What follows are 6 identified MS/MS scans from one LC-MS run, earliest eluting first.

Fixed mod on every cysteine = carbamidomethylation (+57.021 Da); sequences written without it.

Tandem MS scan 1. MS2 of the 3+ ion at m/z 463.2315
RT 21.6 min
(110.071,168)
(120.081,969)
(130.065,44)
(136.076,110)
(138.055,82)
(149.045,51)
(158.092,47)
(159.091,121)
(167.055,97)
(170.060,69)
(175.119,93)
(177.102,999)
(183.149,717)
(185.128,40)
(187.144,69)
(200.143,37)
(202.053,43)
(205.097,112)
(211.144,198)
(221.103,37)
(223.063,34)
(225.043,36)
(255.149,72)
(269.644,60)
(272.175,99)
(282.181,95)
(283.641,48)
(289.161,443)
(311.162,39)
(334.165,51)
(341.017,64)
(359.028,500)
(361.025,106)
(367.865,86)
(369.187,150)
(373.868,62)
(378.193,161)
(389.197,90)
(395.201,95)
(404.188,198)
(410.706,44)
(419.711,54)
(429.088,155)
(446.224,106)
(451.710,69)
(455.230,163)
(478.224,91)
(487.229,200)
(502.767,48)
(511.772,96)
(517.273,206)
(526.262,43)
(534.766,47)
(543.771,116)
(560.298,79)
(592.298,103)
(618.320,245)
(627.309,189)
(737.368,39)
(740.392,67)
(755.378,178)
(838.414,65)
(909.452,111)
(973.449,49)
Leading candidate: GFPIAM(ox)HTLDGGR
Estimated probability: 99%
Modified residues: oxidation on M6; Calculated mass: 1386.6714 Da; Mass error: +0.9 ppm; Matched intensity: 70%; Order not shown by the fragments: G1-F2
Peak labels:
(110.071,168) "imm. H"
(120.081,969) "imm. F"
(130.065,44) "unassigned"
(136.076,110) "unassigned"
(138.055,82) "unassigned"
(149.045,51) "unassigned"
(158.092,47) "y(1)-NH3"
(159.091,121) "unassigned"
(167.055,97) "unassigned"
(170.060,69) "unassigned"
(175.119,93) "y(1)"
(177.102,999) "a(2)"
(183.149,717) "int(PI-CO)"
(185.128,40) "int(IA)"
(187.144,69) "unassigned"
(200.143,37) "unassigned"
(202.053,43) "unassigned"
(205.097,112) "b(2)"
(211.144,198) "int(PI)"
(221.103,37) "unassigned"
(223.063,34) "unassigned"
(225.043,36) "unassigned"
(255.149,72) "unassigned"
(269.644,60) "unassigned"
(272.175,99) "unassigned"
(282.181,95) "int(PIA)"
(283.641,48) "unassigned"
(289.161,443) "y(3)"
(311.162,39) "unassigned"
(334.165,51) "unassigned"
(341.017,64) "unassigned"
(359.028,500) "unassigned"
(361.025,106) "unassigned"
(367.865,86) "unassigned"
(369.187,150) "y(7)-H2O^2"
(373.868,62) "unassigned"
(378.193,161) "y(7)^2"
(389.197,90) "unassigned"
(395.201,95) "y(11)^3"
(404.188,198) "y(4)"
(410.706,44) "unassigned"
(419.711,54) "y(8)-CH4SO^2"
(429.088,155) "unassigned"
(446.224,106) "unassigned"
(451.710,69) "y(8)^2"
(455.230,163) "y(9)-CH4SO^2"
(478.224,91) "y(9)-H2O^2"
(487.229,200) "y(9)^2"
(502.767,48) "unassigned"
(511.772,96) "y(10)-CH4SO^2"
(517.273,206) "y(5)"
(526.262,43) "unassigned"
(534.766,47) "y(10)-H2O^2"
(543.771,116) "y(10)^2"
(560.298,79) "y(11)-CH4SO^2"
(592.298,103) "y(11)^2"
(618.320,245) "y(6)"
(627.309,189) "unassigned"
(737.368,39) "y(7)-H2O"
(740.392,67) "unassigned"
(755.378,178) "y(7)"
(838.414,65) "y(8)-CH4SO"
(909.452,111) "y(9)-CH4SO"
(973.449,49) "y(9)"

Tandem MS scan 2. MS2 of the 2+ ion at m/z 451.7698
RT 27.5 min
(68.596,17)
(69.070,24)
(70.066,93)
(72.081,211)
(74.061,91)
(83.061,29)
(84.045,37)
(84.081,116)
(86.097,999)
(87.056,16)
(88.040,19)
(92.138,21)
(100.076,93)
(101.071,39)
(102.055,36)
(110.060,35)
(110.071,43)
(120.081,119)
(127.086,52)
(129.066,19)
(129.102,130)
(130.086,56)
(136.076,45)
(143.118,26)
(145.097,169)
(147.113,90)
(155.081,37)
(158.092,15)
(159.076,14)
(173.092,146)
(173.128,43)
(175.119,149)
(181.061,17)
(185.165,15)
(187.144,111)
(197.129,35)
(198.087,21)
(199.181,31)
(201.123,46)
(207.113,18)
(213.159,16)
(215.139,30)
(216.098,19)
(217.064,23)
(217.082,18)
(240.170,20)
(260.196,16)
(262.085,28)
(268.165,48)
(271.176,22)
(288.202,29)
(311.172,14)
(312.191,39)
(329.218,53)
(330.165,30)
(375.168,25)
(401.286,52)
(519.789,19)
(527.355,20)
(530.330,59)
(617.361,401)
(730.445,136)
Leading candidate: ATISELIR
Estimated probability: 99%
Modified residues: none; Calculated mass: 901.5233 Da; Mass error: +2.0 ppm; Matched intensity: 62%; Order not shown by the fragments: A1-T2
Peak labels:
(68.596,17) "unassigned"
(69.070,24) "unassigned"
(70.066,93) "unassigned"
(72.081,211) "unassigned"
(74.061,91) "imm. T"
(83.061,29) "unassigned"
(84.045,37) "imm. E-H2O"
(84.081,116) "unassigned"
(86.097,999) "imm. L/I"
(87.056,16) "unassigned"
(88.040,19) "unassigned"
(92.138,21) "unassigned"
(100.076,93) "unassigned"
(101.071,39) "unassigned"
(102.055,36) "imm. E"
(110.060,35) "unassigned"
(110.071,43) "unassigned"
(120.081,119) "unassigned"
(127.086,52) "unassigned"
(129.066,19) "unassigned"
(129.102,130) "unassigned"
(130.086,56) "unassigned"
(136.076,45) "unassigned"
(143.118,26) "unassigned"
(145.097,169) "a(2)"
(147.113,90) "unassigned"
(155.081,37) "b(2)-H2O"
(158.092,15) "y(1)-NH3"
(159.076,14) "unassigned"
(173.092,146) "b(2)"
(173.128,43) "int(IS-CO)"
(175.119,149) "y(1)"
(181.061,17) "unassigned"
(185.165,15) "unassigned"
(187.144,111) "int(TI-CO)"
(197.129,35) "int(TI-H2O)"
(198.087,21) "unassigned"
(199.181,31) "unassigned"
(201.123,46) "int(IS)"
(207.113,18) "unassigned"
(213.159,16) "unassigned"
(215.139,30) "int(TI)"
(216.098,19) "unassigned"
(217.064,23) "unassigned"
(217.082,18) "int(SE)"
(240.170,20) "unassigned"
(260.196,16) "unassigned"
(262.085,28) "unassigned"
(268.165,48) "b(3)-H2O"
(271.176,22) "y(2)-NH3"
(288.202,29) "y(2)"
(311.172,14) "unassigned"
(312.191,39) "unassigned"
(329.218,53) "unassigned"
(330.165,30) "int(ISE)"
(375.168,25) "unassigned"
(401.286,52) "y(3)"
(519.789,19) "unassigned"
(527.355,20) "unassigned"
(530.330,59) "y(4)"
(617.361,401) "y(5)"
(730.445,136) "y(6)"

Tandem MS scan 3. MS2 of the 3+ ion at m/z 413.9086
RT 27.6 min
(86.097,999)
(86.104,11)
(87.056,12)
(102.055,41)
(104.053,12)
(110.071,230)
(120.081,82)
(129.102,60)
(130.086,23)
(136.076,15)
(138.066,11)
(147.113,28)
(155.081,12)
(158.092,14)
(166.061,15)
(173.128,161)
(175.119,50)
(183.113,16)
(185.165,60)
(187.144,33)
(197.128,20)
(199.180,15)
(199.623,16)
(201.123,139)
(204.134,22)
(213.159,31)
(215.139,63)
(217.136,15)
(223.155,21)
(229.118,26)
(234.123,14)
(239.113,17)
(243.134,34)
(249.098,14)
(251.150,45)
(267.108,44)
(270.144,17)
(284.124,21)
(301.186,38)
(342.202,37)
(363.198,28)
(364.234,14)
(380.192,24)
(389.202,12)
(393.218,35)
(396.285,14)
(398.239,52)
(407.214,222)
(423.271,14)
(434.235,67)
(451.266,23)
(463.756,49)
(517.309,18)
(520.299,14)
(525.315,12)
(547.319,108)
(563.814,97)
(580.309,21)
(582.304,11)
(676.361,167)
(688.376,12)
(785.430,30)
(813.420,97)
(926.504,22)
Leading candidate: LEVLPYHALGK
Estimated probability: 99%
Modified residues: none; Calculated mass: 1238.7023 Da; Mass error: +1.3 ppm; Matched intensity: 54%; Order not shown by the fragments: H7-L9
Peak labels:
(86.097,999) "imm. L/I"
(86.104,11) "unassigned"
(87.056,12) "unassigned"
(102.055,41) "imm. E"
(104.053,12) "unassigned"
(110.071,230) "imm. H"
(120.081,82) "unassigned"
(129.102,60) "y(1)-H2O"
(130.086,23) "y(1)-NH3"
(136.076,15) "imm. Y"
(138.066,11) "unassigned"
(147.113,28) "y(1)"
(155.081,12) "unassigned"
(158.092,14) "unassigned"
(166.061,15) "unassigned"
(173.128,161) "unassigned"
(175.119,50) "unassigned"
(183.113,16) "unassigned"
(185.165,60) "int(VL-CO)"
(187.144,33) "unassigned"
(197.128,20) "unassigned"
(199.180,15) "unassigned"
(199.623,16) "unassigned"
(201.123,139) "int(EV-CO)"
(204.134,22) "y(2)"
(213.159,31) "int(VL)"
(215.139,63) "a(2)"
(217.136,15) "unassigned"
(223.155,21) "unassigned"
(229.118,26) "int(EV)"
(234.123,14) "unassigned"
(239.113,17) "unassigned"
(243.134,34) "b(2)"
(249.098,14) "unassigned"
(251.150,45) "unassigned"
(267.108,44) "unassigned"
(270.144,17) "unassigned"
(284.124,21) "unassigned"
(301.186,38) "unassigned"
(342.202,37) "b(3)"
(363.198,28) "unassigned"
(364.234,14) "unassigned"
(380.192,24) "unassigned"
(389.202,12) "unassigned"
(393.218,35) "y(7)^2"
(396.285,14) "unassigned"
(398.239,52) "unassigned"
(407.214,222) "unassigned"
(423.271,14) "unassigned"
(434.235,67) "unassigned"
(451.266,23) "unassigned"
(463.756,49) "unassigned"
(517.309,18) "unassigned"
(520.299,14) "unassigned"
(525.315,12) "y(5)"
(547.319,108) "unassigned"
(563.814,97) "y(10)^2"
(580.309,21) "unassigned"
(582.304,11) "int(PYHAL)"
(676.361,167) "unassigned"
(688.376,12) "y(6)"
(785.430,30) "y(7)"
(813.420,97) "unassigned"
(926.504,22) "unassigned"

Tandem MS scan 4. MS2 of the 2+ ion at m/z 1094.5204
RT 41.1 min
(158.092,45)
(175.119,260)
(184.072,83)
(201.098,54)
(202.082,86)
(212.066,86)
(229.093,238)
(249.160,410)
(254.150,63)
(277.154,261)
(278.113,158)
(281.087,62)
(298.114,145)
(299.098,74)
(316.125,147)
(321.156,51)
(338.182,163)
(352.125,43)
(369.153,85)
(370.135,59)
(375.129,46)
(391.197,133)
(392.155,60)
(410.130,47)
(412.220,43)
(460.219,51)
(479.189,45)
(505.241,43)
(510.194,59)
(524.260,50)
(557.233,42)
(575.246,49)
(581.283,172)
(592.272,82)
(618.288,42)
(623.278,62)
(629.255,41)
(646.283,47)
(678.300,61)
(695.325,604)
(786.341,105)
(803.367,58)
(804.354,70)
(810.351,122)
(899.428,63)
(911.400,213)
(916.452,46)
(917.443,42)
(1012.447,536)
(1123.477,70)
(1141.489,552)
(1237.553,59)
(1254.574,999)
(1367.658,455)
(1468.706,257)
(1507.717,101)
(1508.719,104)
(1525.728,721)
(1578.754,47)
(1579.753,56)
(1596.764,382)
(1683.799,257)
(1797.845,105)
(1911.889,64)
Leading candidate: LYNNSAGTILETTDNGWYR
Estimated probability: 99%
Modified residues: none; Calculated mass: 2187.0233 Da; Mass error: +1.4 ppm; Matched intensity: 90%; Order not shown by the fragments: L1-Y2
Peak labels:
(158.092,45) "y(1)-NH3"
(175.119,260) "y(1)"
(184.072,83) "int(NS-H2O)"
(201.098,54) "int(NN-CO)"
(202.082,86) "int(NS)"
(212.066,86) "unassigned"
(229.093,238) "int(NN)"
(249.160,410) "a(2)"
(254.150,63) "unassigned"
(277.154,261) "b(2)"
(278.113,158) "int(YN)"
(281.087,62) "unassigned"
(298.114,145) "int(NNS-H2O)"
(299.098,74) "unassigned"
(316.125,147) "int(NNS)"
(321.156,51) "y(2)-NH3"
(338.182,163) "y(2)"
(352.125,43) "unassigned"
(369.153,85) "unassigned"
(370.135,59) "unassigned"
(375.129,46) "unassigned"
(391.197,133) "b(3)"
(392.155,60) "int(YNN)"
(410.130,47) "unassigned"
(412.220,43) "unassigned"
(460.219,51) "unassigned"
(479.189,45) "int(YNNS)"
(505.241,43) "b(4)"
(510.194,59) "unassigned"
(524.260,50) "y(3)"
(557.233,42) "unassigned"
(575.246,49) "b(5)-NH3"
(581.283,172) "y(4)"
(592.272,82) "b(5)"
(618.288,42) "unassigned"
(623.278,62) "unassigned"
(629.255,41) "unassigned"
(646.283,47) "b(6)-NH3"
(678.300,61) "y(5)-NH3"
(695.325,604) "y(5)"
(786.341,105) "unassigned"
(803.367,58) "b(8)-H2O"
(804.354,70) "b(8)-NH3"
(810.351,122) "y(6)"
(899.428,63) "y(16)^2"
(911.400,213) "y(7)"
(916.452,46) "b(9)-H2O"
(917.443,42) "b(9)-NH3"
(1012.447,536) "y(8)"
(1123.477,70) "y(9)-H2O"
(1141.489,552) "y(9)"
(1237.553,59) "y(10)-NH3"
(1254.574,999) "y(10)"
(1367.658,455) "y(11)"
(1468.706,257) "y(12)"
(1507.717,101) "y(13)-H2O"
(1508.719,104) "y(13)-H2O 13C"
(1525.728,721) "y(13)"
(1578.754,47) "y(14)-H2O"
(1579.753,56) "y(14)-H2O 13C"
(1596.764,382) "y(14)"
(1683.799,257) "y(15)"
(1797.845,105) "y(16)"
(1911.889,64) "y(17)"

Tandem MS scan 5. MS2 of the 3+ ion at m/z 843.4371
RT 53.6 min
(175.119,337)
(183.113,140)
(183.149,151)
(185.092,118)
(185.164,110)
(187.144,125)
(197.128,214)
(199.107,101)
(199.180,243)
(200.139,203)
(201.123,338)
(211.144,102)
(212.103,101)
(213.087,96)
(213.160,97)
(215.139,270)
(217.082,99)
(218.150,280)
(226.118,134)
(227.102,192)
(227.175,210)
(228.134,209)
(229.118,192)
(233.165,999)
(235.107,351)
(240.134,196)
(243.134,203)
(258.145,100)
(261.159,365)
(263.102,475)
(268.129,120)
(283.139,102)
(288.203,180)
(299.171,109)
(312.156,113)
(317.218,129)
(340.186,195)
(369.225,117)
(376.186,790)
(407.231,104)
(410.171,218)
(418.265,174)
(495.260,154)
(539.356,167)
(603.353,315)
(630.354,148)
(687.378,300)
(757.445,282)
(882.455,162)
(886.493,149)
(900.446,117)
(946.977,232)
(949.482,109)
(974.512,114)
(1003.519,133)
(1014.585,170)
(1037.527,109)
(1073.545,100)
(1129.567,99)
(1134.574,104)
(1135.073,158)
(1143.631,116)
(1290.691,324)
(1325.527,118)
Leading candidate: IFDFIEGDTTVFEKEPLETVAK
Estimated probability: 99%
Modified residues: none; Calculated mass: 2527.2734 Da; Mass error: +6.4 ppm; Matched intensity: 43%; Order not shown by the fragments: I1-F2, G7-V11, P16-E18, A21-K22
Peak labels:
(175.119,337) "unassigned"
(183.113,140) "unassigned"
(183.149,151) "unassigned"
(185.092,118) "unassigned"
(185.164,110) "unassigned"
(187.144,125) "unassigned"
(197.128,214) "unassigned"
(199.107,101) "unassigned"
(199.180,243) "unassigned"
(200.139,203) "y(2)-H2O"
(201.123,338) "y(2)-NH3"
(211.144,102) "unassigned"
(212.103,101) "unassigned"
(213.087,96) "unassigned"
(213.160,97) "unassigned"
(215.139,270) "unassigned"
(217.082,99) "unassigned"
(218.150,280) "y(2)"
(226.118,134) "unassigned"
(227.102,192) "unassigned"
(227.175,210) "unassigned"
(228.134,209) "unassigned"
(229.118,192) "unassigned"
(233.165,999) "a(2)"
(235.107,351) "unassigned"
(240.134,196) "unassigned"
(243.134,203) "unassigned"
(258.145,100) "unassigned"
(261.159,365) "b(2)"
(263.102,475) "unassigned"
(268.129,120) "unassigned"
(283.139,102) "unassigned"
(288.203,180) "unassigned"
(299.171,109) "unassigned"
(312.156,113) "unassigned"
(317.218,129) "y(3)"
(340.186,195) "int(EPL)"
(369.225,117) "unassigned"
(376.186,790) "b(3)"
(407.231,104) "unassigned"
(410.171,218) "int(FDF)"
(418.265,174) "y(4)"
(495.260,154) "unassigned"
(539.356,167) "unassigned"
(603.353,315) "unassigned"
(630.354,148) "unassigned"
(687.378,300) "unassigned"
(757.445,282) "y(7)"
(882.455,162) "y(16)^2"
(886.493,149) "y(8)"
(900.446,117) "unassigned"
(946.977,232) "y(17)^2"
(949.482,109) "unassigned"
(974.512,114) "unassigned"
(1003.519,133) "y(18)^2"
(1014.585,170) "y(9)"
(1037.527,109) "unassigned"
(1073.545,100) "unassigned"
(1129.567,99) "unassigned"
(1134.574,104) "y(20)^2"
(1135.073,158) "y(20)^2 13C"
(1143.631,116) "y(10)"
(1290.691,324) "y(11)"
(1325.527,118) "unassigned"

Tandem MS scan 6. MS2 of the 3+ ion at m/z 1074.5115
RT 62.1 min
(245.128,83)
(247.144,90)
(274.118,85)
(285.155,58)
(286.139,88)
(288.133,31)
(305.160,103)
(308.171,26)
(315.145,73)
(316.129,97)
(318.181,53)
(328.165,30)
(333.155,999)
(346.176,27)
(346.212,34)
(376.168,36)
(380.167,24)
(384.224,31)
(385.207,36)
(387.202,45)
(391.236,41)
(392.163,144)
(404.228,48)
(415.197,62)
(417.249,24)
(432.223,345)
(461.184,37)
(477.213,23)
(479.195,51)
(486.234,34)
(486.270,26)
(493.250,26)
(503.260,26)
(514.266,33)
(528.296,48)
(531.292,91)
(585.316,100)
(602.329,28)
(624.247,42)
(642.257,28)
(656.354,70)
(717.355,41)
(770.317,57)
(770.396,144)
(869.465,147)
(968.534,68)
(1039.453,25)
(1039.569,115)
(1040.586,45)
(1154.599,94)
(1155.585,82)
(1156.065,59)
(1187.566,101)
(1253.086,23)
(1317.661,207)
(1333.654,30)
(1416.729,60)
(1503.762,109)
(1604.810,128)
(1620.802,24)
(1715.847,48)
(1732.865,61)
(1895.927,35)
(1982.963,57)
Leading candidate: NAFVVADMPFM(ox)SYQTSVYDAVVNAGHLMK
Estimated probability: 90%
Other candidates: NAFVVADM(ox)PFMSYQTSVYDAVVNAGHLMK (5%)
These differ only in where the modification sits.
Modified residues: oxidation on M11; Calculated mass: 3220.5032 Da; Mass error: +2.9 ppm; Matched intensity: 86%; Order not shown by the fragments: N1-F3, P9-M11, L27-K29
Peak labels under the best match:
(245.128,83) "int(PF)"
(247.144,90) "int(FV)"
(274.118,85) "unassigned"
(285.155,58) "int(VNA)"
(286.139,88) "int(VAD)"
(288.133,31) "unassigned"
(305.160,103) "a(3)"
(308.171,26) "int(GHL)"
(315.145,73) "b(3)-H2O"
(316.129,97) "b(3)-NH3"
(318.181,53) "int(AFV)"
(328.165,30) "unassigned"
(333.155,999) "b(3)"
(346.176,27) "unassigned"
(346.212,34) "int(FVV)"
(376.168,36) "int(MPF)"
(380.167,24) "int(NAGH)"
(384.224,31) "int(AVVN)"
(385.207,36) "int(VVAD)"
(387.202,45) "unassigned"
(391.236,41) "y(3)"
(392.163,144) "int(PFM(ox))"
(404.228,48) "a(4)"
(415.197,62) "b(4)-NH3"
(417.249,24) "int(AFVV)"
(432.223,345) "b(4)"
(461.184,37) "unassigned"
(477.213,23) "unassigned"
(479.195,51) "int(PFM(ox)S)"
(486.234,34) "unassigned"
(486.270,26) "unassigned"
(493.250,26) "unassigned"
(503.260,26) "unassigned"
(514.266,33) "b(5)-NH3"
(528.296,48) "y(4)"
(531.292,91) "b(5)"
(585.316,100) "y(5)"
(602.329,28) "b(6)"
(624.247,42) "unassigned"
(642.257,28) "int(PFM(ox)SY)"
(656.354,70) "y(6)"
(717.355,41) "b(7)"
(770.317,57) "int(PFM(ox)SYQ)"
(770.396,144) "y(7)"
(869.465,147) "y(8)"
(968.534,68) "y(9)"
(1039.453,25) "unassigned"
(1039.569,115) "y(10)"
(1040.586,45) "unassigned"
(1154.599,94) "y(11)"
(1155.585,82) "unassigned"
(1156.065,59) "unassigned"
(1187.566,101) "y(21)^2"
(1253.086,23) "y(22)^2"
(1317.661,207) "y(12)"
(1333.654,30) "unassigned"
(1416.729,60) "y(13)"
(1503.762,109) "y(14)"
(1604.810,128) "y(15)"
(1620.802,24) "unassigned"
(1715.847,48) "y(16)-NH3"
(1732.865,61) "y(16)"
(1895.927,35) "y(17)"
(1982.963,57) "y(18)"

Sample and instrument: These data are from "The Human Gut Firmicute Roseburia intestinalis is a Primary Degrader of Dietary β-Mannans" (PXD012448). Source organism: Roseburia intestinalis L1-82. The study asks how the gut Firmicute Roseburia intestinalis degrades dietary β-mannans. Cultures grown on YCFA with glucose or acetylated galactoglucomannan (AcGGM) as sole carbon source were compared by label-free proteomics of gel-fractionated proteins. Protein cleavage by trypsin. Instrument: Q Exactive, HCD.